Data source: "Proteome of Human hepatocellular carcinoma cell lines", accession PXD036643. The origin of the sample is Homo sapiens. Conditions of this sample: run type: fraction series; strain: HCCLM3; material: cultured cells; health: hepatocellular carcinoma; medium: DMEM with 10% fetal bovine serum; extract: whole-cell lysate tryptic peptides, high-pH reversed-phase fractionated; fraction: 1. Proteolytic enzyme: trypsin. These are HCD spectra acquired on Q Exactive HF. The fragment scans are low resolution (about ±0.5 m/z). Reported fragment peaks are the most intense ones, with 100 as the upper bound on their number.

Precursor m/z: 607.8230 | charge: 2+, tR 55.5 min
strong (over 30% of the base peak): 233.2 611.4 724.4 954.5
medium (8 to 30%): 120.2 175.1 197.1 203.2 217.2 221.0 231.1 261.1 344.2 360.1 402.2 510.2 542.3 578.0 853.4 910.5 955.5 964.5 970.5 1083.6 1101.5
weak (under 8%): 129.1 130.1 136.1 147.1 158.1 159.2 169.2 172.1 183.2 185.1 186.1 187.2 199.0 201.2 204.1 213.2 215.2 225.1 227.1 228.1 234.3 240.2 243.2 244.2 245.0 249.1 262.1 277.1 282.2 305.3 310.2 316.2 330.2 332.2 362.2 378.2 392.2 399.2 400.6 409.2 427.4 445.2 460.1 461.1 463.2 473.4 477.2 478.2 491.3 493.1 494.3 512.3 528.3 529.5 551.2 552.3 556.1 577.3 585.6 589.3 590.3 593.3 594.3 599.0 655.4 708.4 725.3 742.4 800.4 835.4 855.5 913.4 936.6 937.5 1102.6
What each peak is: 175.1 is y1, 262.1 is y2, 409.2 is y3, 510.2 is y4, 611.4 is y5, 724.4 is y6, 853.4 is y7, 954.5 is y8, 1101.5 is y9, 261.1 is b2, 362.2 is b3, 491.3 is b4, 593.3 is y5-H2O, 835.4 is y7-H2O, 1083.6 is y9-H2O, 542.3 is y9-H2O++, 243.2 is b2-H2O, 344.2 is b3-H2O, 233.2 is a2, 463.2 is a4, 120.2 is imm(F), 725.3 is y6 isotope, 955.5 is y8 isotope, 1102.6 is y9 isotope
Likeliest peptide: IFTEITTFSR
Confidence: 99%
Modifications: none
Monoisotopic mass: 1213.6343 Da
Explained intensity: 50%
Backbone bonds with an ion: 9 of 9
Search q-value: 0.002
Protein: E3 ubiquitin-protein ligase RNF213 (RNF213, Q63HN8)
Location: 3314-3323
Termini: one end was not made by the enzyme